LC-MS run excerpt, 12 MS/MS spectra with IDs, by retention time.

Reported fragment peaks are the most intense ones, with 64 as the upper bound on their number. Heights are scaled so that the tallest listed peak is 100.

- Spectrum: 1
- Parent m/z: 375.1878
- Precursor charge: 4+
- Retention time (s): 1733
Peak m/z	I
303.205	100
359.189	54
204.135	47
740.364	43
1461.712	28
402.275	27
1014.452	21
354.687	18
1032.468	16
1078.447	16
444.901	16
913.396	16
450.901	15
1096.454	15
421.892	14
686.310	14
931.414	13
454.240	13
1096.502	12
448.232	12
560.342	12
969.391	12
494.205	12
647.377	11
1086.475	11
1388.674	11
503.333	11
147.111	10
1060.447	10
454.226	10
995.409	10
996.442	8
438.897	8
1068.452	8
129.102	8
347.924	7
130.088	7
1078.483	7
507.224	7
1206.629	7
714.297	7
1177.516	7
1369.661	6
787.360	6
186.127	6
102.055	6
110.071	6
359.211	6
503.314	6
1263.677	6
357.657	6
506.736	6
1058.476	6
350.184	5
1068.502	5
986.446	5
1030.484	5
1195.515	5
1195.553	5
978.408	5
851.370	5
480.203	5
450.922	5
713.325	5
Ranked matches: {"M(+15.99)SGGDHLHSGTVVGK": 0.90}
Elemental formula: C61H100N20O22S; Monoisotopic mass: 1496.7042 Da; Precursor error: +11.9 ppm; Share of listed intensity explained: 49%; Cleavages seen: 11 of 14
Ion assignments:
147.111: y1 +K
204.135: y2 +G
303.205: y3 +V
402.275: y4 +V
503.314: y5 +T
560.342: y6 +G
647.377: y7 +S
1206.629: y12
421.892: y13^3 +G
450.901: y14^3 +S
714.297: b7
357.657: b7^2
995.409: b10 +HSG
1096.454: b11 +T
1195.515: b12 +V
129.102: y1-18
130.088: y1-17
186.127: y2-18
931.414: b10-64
1078.447: b11-18
1177.516: b12-18
359.189: prec-64^4
110.071: imm. H

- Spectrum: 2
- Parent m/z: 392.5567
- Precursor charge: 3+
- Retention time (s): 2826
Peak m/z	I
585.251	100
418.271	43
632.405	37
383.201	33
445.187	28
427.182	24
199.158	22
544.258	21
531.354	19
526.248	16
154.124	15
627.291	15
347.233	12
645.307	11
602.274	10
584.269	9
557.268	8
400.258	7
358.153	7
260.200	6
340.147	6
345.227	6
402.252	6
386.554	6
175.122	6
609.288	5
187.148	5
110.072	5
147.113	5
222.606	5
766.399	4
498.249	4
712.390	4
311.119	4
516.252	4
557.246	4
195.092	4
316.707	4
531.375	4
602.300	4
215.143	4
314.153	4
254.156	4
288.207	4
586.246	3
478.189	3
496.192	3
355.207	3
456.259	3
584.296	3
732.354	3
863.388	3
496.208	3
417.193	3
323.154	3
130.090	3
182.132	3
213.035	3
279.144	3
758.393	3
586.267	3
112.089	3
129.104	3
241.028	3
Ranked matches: {"HGYSVTIASIK": 0.99}
Elemental formula: C53H86N14O16; Monoisotopic mass: 1174.6346 Da; Precursor error: +11.6 ppm; Share of listed intensity explained: 49%; Cleavages seen: 9 of 10
Ion assignments:
147.113: y1 +K
260.200: y2 +I
347.233: y3 +S
418.271: y4 +A
531.354: y5 +I
632.405: y6 +T
316.707: y6^2
195.092: b2 +HG
358.153: b3 +Y
445.187: b4 +S
544.258: b5 +V
645.307: b6 +T
323.154: b6^2
758.393: b7 +I
129.104: y1-18
400.258: y4-18
340.147: b3-18
427.182: b4-18
526.248: b5-18
627.291: b6-18
314.153: b6-18^2
417.193: a4
386.554: prec-18^3
187.148: int(TI-28)
215.143: int(TI)
110.072: imm. H

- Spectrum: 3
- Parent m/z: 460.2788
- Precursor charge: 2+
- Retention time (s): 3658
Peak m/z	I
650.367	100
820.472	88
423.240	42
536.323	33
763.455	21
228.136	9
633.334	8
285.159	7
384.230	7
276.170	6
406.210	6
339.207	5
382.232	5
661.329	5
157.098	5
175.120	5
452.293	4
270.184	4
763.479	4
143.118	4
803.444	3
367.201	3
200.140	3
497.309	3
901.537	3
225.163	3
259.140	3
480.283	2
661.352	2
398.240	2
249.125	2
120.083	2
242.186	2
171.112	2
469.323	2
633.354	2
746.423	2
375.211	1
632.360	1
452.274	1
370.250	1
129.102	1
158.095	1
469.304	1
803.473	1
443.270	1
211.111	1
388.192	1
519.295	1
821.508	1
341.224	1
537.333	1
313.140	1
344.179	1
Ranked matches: {"VGINIFTR": 0.99}
Elemental formula: C42H70N12O11; Monoisotopic mass: 918.5287 Da; Precursor error: +15.6 ppm; Share of listed intensity explained: 90%; Cleavages seen: 7 of 7
Ion assignments:
175.120: y1 +R
276.170: y2 +T
423.240: y3 +F
536.323: y4 +I
650.367: y5 +N
763.455: y6 +I
382.232: y6^2
820.472: y7 +G
157.098: b2 +VG
270.184: b3 +I
384.230: b4 +N
497.309: b5 +I
158.095: y1-17
259.140: y2-17
406.210: y3-17
519.295: y4-17
632.360: y5-18
633.334: y5-17
746.423: y6-17
803.444: y7-17
367.201: b4-17
480.283: b5-17
129.102: a2
242.186: a3
143.118: int(GI-28)
171.112: int(GI)
200.140: int(IN-28)
228.136: int(IN)
249.125: int(FT)
285.159: int(GIN)
341.224: int(INI)
398.240: int(GINI)
120.083: imm. F

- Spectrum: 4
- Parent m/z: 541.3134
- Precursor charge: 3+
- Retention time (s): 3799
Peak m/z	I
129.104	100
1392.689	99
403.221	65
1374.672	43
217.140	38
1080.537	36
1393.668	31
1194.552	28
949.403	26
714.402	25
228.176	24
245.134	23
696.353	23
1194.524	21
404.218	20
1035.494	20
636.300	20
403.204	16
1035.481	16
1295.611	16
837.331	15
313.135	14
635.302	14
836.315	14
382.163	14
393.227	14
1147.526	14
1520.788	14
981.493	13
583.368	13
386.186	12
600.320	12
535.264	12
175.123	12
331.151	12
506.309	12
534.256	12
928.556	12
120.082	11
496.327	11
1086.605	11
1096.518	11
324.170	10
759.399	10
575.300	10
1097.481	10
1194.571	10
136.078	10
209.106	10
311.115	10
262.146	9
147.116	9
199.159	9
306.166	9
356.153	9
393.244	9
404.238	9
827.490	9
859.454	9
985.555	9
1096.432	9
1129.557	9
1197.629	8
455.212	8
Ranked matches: {"HAALLTSTLMSHVLK": 0.90}
Elemental formula: C72H124N20O20S; Monoisotopic mass: 1620.9021 Da; Precursor error: +10.0 ppm; Share of listed intensity explained: 17%; Cleavages seen: 8 of 14
Ion assignments:
147.116: y1 +K
496.327: y4 +HVL
583.368: y5 +S
714.402: y6 +M
827.490: y7 +L
209.106: b2 +HA
393.227: b4 +AL
506.309: b5 +L
129.104: y1-18

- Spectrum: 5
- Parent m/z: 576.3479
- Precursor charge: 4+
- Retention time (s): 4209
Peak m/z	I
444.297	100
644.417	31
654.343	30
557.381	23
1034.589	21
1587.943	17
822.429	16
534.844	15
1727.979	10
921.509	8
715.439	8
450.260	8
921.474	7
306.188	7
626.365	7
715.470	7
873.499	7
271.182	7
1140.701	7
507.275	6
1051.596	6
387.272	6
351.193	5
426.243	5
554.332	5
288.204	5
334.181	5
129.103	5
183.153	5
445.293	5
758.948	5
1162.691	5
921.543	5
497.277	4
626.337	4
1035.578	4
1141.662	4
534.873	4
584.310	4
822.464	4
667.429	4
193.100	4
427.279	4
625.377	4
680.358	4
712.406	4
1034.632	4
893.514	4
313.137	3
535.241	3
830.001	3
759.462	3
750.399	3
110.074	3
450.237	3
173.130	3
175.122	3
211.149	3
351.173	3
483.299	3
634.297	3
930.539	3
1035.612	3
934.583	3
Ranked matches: {"AAAHVGFPAVIKPISGAASLGVIR": 0.99}
Elemental formula: C106H176N30O27; Monoisotopic mass: 2301.3321 Da; Precursor error: +13.2 ppm; Share of listed intensity explained: 67%; Cleavages seen: 17 of 23
Ion assignments:
175.122: y1 +R
288.204: y2 +I
387.272: y3 +V
444.297: y4 +G
557.381: y5 +L
644.417: y6 +S
715.439: y7 +A
930.539: y10 +SGA
1140.701: y12 +PI
351.173: b4
450.237: b5 +V
507.275: b6 +G
654.343: b7 +F
822.429: b9 +PA
921.509: b10 +V
1034.589: b11 +I
1162.691: b12 +K
758.948: b16^2
1587.943: b17 +A
873.499: b19^2 +AS
271.182: y2-17
427.279: y4-17
626.365: y13-17^2
1727.979: b19-18
921.543: b20-17^2
893.514: a10
497.277: int(PISGAA)
110.074: imm. H

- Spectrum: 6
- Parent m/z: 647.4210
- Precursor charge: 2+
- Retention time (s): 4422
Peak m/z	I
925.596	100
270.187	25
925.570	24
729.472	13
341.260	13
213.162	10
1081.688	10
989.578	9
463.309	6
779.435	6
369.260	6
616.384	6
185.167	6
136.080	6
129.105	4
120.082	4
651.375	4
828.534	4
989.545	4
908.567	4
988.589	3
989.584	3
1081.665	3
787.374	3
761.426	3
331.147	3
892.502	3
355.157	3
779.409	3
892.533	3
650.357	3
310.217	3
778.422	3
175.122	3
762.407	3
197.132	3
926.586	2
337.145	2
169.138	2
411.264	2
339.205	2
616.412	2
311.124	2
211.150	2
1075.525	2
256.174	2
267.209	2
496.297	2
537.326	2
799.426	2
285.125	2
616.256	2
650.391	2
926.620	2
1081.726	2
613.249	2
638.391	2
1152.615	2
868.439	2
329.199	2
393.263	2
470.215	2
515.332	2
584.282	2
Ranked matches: {"LVGVPVITVQLR": 0.99}
Elemental formula: C60H108N16O15; Monoisotopic mass: 1292.8180 Da; Precursor error: +7.3 ppm; Share of listed intensity explained: 30%; Cleavages seen: 8 of 11
Ion assignments:
175.122: y1 +R
515.332: y4 +VQL
616.384: y5 +T
729.472: y6 +I
828.534: y7 +V
925.570: y8 +P
1081.665: y10 +GV
213.162: b2 +LV
270.187: b3 +G
908.567: y8-17
989.584: b10-17
185.167: a2
310.217: int(PVI)
411.264: int(PVIT)
638.391: int(PVITVQ)

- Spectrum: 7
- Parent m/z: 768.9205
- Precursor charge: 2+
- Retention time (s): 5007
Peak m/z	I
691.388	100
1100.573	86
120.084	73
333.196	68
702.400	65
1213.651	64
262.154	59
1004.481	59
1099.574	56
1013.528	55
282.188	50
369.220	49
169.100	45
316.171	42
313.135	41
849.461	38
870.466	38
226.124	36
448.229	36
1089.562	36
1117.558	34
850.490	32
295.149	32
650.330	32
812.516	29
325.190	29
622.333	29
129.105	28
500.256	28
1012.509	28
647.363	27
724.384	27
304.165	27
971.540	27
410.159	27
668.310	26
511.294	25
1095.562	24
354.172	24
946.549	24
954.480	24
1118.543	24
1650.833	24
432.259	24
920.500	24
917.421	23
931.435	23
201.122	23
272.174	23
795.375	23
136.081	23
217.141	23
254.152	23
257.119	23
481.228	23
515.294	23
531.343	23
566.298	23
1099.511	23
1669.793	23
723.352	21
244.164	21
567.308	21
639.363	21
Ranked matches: {"GVPALSYFGNVVWK": 0.99}
Elemental formula: C75H109N17O18; Monoisotopic mass: 1535.8136 Da; Precursor error: +8.3 ppm; Share of listed intensity explained: 23%; Cleavages seen: 9 of 13
Ion assignments:
333.196: y2 +WK
432.259: y3 +V
531.343: y4 +V
702.400: y6 +GN
849.461: y7 +F
1012.509: y8 +Y
1099.574: y9 +S
254.152: b3 +GVP
325.190: b4 +A
316.171: y2-17
129.105: a2
120.084: imm. F

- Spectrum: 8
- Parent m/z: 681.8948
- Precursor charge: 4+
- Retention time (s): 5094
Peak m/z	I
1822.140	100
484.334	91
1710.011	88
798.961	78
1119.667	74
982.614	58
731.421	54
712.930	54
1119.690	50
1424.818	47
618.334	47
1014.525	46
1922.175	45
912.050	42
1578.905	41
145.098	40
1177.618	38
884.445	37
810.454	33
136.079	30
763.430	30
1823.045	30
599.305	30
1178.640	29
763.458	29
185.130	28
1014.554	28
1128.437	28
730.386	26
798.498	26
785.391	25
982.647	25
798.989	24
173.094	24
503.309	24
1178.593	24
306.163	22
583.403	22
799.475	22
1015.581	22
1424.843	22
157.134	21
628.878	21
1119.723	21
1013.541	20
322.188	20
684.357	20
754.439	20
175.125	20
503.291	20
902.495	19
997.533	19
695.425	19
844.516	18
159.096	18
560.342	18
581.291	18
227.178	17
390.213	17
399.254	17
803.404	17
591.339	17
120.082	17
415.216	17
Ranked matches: {"TATTLEWVLLATPAHHALSQVPVLR": 0.99}
Elemental formula: C125H202N34O34; Monoisotopic mass: 2723.5123 Da; Precursor error: +13.9 ppm; Share of listed intensity explained: 51%; Cleavages seen: 13 of 24
Ion assignments:
484.334: y4
583.403: y5 +V
798.498: y7 +SQ
982.614: y9 +AL
1119.667: y10 +H
560.342: y10^2
628.878: y11^2 +H
1424.818: y13 +PA
712.930: y13^2
763.430: y14^2 +T
798.961: y15^2 +A
1710.011: y16 +L
1823.045: y17 +L
912.050: y17^2
1922.175: y18 +V
173.094: b2 +TA
803.404: b7
754.439: y14-18^2
1578.905: y15-18
599.305: b6-18
785.391: b7-18
884.445: b8-18
997.533: b9-18
145.098: a2
157.134: int(LA-28)
185.130: int(LA)
227.178: int(LL)
159.096: imm. W

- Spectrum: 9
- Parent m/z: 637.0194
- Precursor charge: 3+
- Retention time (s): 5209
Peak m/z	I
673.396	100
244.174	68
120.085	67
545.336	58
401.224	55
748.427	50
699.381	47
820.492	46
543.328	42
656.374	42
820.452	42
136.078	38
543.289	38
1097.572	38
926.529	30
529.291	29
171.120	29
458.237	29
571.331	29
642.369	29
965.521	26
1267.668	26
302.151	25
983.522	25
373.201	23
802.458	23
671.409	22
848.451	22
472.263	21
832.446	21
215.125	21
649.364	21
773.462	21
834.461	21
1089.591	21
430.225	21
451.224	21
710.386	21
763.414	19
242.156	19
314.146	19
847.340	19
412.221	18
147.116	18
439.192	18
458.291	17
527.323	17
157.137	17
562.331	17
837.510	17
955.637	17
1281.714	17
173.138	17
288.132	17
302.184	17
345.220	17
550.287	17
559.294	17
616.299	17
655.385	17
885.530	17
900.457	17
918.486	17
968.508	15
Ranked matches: {"LGAPGFVGLNYFQSLTPK": 0.99}
Elemental formula: C91H137N21O24; Monoisotopic mass: 1908.0145 Da; Precursor error: +11.4 ppm; Share of listed intensity explained: 43%; Cleavages seen: 12 of 17
Ion assignments:
147.116: y1 +K
345.220: y3 +TP
458.291: y4 +L
545.336: y5 +S
673.396: y6 +Q
820.452: y7 +F
983.522: y8 +Y
1097.572: y9 +N
1267.668: y11 +GL
834.461: y15^2
242.156: b3 +LGA
543.289: b6 +PGF
642.369: b7 +V
699.381: b8 +G
926.529: b10 +LN
1089.591: b11 +Y
527.323: y5-18
655.385: y6-18
656.374: y6-17
802.458: y7-18
965.521: y8-18
302.151: int(PGF)
571.331: int(PGFVGL)
136.078: imm. Y

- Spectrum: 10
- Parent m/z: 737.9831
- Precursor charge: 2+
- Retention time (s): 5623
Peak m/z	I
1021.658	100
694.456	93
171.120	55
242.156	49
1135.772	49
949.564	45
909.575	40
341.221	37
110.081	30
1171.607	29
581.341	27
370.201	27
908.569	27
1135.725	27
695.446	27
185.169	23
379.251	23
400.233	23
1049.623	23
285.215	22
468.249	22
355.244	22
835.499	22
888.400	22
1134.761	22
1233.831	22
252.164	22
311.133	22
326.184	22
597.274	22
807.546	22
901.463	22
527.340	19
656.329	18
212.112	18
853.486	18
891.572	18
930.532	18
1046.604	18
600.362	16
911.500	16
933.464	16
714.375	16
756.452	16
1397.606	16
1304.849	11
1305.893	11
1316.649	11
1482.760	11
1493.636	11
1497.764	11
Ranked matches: {"AVAVLLTLLHLGVR": 0.90}
Elemental formula: C69H123N19O16; Monoisotopic mass: 1473.9395 Da; Precursor error: +8.2 ppm; Share of listed intensity explained: 13%; Cleavages seen: 4 of 13
Ion assignments:
908.569: y8
1021.658: y9 +L
1304.849: y12 +AVL
341.221: b4

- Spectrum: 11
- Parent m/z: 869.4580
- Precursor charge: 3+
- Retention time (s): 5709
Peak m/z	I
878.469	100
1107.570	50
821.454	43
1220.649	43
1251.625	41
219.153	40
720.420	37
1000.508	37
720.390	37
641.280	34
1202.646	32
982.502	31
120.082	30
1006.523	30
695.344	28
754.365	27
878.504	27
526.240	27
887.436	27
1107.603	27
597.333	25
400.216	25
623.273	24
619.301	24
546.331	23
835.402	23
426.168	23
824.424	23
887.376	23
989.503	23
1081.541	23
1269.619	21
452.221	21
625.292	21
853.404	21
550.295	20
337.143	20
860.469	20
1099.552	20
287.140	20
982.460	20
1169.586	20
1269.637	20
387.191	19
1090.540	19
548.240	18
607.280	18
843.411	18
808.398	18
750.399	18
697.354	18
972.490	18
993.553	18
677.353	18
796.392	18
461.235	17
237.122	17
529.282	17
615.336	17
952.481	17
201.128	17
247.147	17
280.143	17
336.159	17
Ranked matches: {"FVGTGYFDLVSTVITQGTSSTNALK": 0.90}
Elemental formula: C117H184N28O39; Monoisotopic mass: 2605.3275 Da; Precursor error: +9.4 ppm; Share of listed intensity explained: 44%; Cleavages seen: 10 of 24
Ion assignments:
546.331: y5
720.390: y7 +SS
878.469: y9 +GT
1006.523: y10 +Q
1107.570: y11 +T
1220.649: y12 +I
860.469: y17^2
247.147: b2 +FV
625.292: b6
887.376: b8 +FD
1099.552: b10 +LV
615.336: y6-18
989.503: y10-17
1090.540: y11-17
1202.646: y12-18
982.502: y19-18^2
607.280: b6-18
754.365: b7-18
982.460: b9-18
1081.541: b10-18
1269.619: b12-18
219.153: a2
426.168: int(YFD)
120.082: imm. F

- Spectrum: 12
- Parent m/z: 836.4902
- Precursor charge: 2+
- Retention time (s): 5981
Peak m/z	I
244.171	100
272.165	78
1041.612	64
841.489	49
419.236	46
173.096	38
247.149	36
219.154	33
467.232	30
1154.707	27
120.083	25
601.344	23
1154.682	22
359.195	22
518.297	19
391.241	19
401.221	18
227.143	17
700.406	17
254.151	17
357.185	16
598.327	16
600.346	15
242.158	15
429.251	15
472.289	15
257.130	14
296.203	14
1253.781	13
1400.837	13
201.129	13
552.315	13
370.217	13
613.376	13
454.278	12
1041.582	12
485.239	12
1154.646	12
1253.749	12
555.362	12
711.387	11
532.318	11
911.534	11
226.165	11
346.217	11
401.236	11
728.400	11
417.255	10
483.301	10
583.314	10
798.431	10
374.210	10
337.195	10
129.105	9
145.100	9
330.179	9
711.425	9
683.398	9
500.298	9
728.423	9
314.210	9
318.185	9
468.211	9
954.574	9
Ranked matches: {"TAVFVLSILQQLDPK": 0.99}
Elemental formula: C78H130N18O22; Monoisotopic mass: 1670.9607 Da; Precursor error: +3.1 ppm; Share of listed intensity explained: 60%; Cleavages seen: 12 of 14
Ion assignments:
244.171: y2 +PK
359.195: y3 +D
472.289: y4 +L
600.346: y5 +Q
728.400: y6 +Q
841.489: y7 +L
954.574: y8 +I
1041.582: y9 +S
1154.682: y10 +L
1253.749: y11 +V
1400.837: y12 +F
173.096: b2 +TA
272.165: b3 +V
419.236: b4 +F
518.297: b5 +V
129.105: y1-18
227.143: y2-17
454.278: y4-18
583.314: y5-17
711.387: y6-17
254.151: b3-18
401.221: b4-18
500.298: b5-18
613.376: b6-18
700.406: b7-18
145.100: a2
391.241: a4
296.203: int(LSI-18)
314.210: int(LSI)
318.185: int(AVF)
346.217: int(VFV)
417.255: int(AVFV)
483.301: int(ILQQ)
485.239: int(QQLD)
120.083: imm. F

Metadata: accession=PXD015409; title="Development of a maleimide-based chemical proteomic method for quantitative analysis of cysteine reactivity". The sample was obtained from Chlamydomonas reinhardtii. Sample conditions: strain: CC-2895 6145c mt-; genotype: wild type; material: cells; medium: Tris-acetate-phosphate (TAP); time: mid-log phase; treatment: N-propargylmaleimide labelling. Proteins were proteolysed with trypsin. The instrument used was TripleTOF 5600.